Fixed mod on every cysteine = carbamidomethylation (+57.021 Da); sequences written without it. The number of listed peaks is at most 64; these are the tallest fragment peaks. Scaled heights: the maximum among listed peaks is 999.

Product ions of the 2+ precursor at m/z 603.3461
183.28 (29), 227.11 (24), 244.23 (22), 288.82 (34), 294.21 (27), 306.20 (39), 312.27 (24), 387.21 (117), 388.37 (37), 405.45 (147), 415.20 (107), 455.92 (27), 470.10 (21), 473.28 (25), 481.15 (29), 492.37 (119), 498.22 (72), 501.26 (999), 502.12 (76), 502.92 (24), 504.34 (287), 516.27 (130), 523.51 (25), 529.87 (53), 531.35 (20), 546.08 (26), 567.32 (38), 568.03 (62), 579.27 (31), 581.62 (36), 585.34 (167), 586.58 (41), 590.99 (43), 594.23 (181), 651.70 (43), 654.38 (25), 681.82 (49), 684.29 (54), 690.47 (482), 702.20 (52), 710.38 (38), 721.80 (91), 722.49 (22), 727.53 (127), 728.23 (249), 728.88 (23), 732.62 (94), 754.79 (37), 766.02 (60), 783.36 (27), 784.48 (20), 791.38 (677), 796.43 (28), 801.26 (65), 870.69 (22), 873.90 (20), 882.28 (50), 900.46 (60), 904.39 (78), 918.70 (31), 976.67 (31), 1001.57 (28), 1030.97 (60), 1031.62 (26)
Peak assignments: y_2 306.20, a_4 or y_3-H2O 387.21, y_3 405.45, b_4 415.20, y_9-H2O++ 492.37, b_5-H2O 498.22, y_9++ 501.26, y_4 504.34, b_5 516.27, b_6-H2O or y_5-H2O 585.34, prec-H2O++ 594.23, b_7-H2O 684.29, y_6 690.47, b_8-H2O 783.36, y_7 791.38, b_9 900.46, y_8 904.39, y_9 1001.57, b_10 1031.62
Rank 1: FGPITSVVVMR - confident
Calculated monoisotopic mass: 1204.6638 Da
Error: +11.5 ppm
Intensity explained: 65%
Cleavages seen: 8 of 10
Observed mass: 1204.678 Da
Stretches of unproven order: F1-G2, S6-V7

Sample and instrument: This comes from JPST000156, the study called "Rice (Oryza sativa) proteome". Sample organism: Oryza sativa. Shotgun proteogenomics of undifferentiated cultured rice cells to build a proteome database that maps peptides to the rice genome and finds novel gene features. Tryptic digests were analysed unfractionated or after strong cation exchange or isoelectric focusing fractionation. Experimental condition: material: undifferentiated cultured cells; extract: tryptic digest; fraction: IEF fraction 5. Proteins were subjected to digestion with trypsin. What were the spectra measured on? LTQ Orbitrap. Low-resolution MS/MS; allow 0.5 m/z on fragment masses.